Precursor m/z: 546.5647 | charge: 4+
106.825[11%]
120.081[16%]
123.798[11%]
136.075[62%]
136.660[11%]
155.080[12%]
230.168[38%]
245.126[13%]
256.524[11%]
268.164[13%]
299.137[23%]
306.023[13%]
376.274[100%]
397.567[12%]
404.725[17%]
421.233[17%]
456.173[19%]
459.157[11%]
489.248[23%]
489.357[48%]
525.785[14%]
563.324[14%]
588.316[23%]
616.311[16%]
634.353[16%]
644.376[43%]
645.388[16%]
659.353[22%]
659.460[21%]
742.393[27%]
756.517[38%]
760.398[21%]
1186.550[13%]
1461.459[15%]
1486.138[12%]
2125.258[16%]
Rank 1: [TMT6plex]-DSGVATVYYEIPGLLK[TMT6plex]
Match probability: 0.99
Modifications: a TMT 6/10/11-plex tag on the N-terminus and a TMT 6/10/11-plex tag on K16
Precursor mass error: +0.3 ppm
Bonds covered: 8 of 15
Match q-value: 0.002
From protein: Nucleoporin 210 (NUP210, A0A8V1A6M1)
Residues: 1524-1539
Peak labels: immonium Y 136.075; internal-PG 155.080; intact tag 230.168; internal-IPG 268.164; y1 376.274; internal-YYE 456.173; b3 489.248; y2 489.357; b4 588.316; b5 659.353; y4 659.460; b6-H2O 742.393; y5 756.517; b6 760.398

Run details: The material is from Gallus gallus. Experimental condition: strain: specific-pathogen-free chicken; material: bursa of Fabricius; fraction: 5. The enzyme used for digestion was trypsin. Acquisition details: instrument Q Exactive Plus, fragmentation HCD.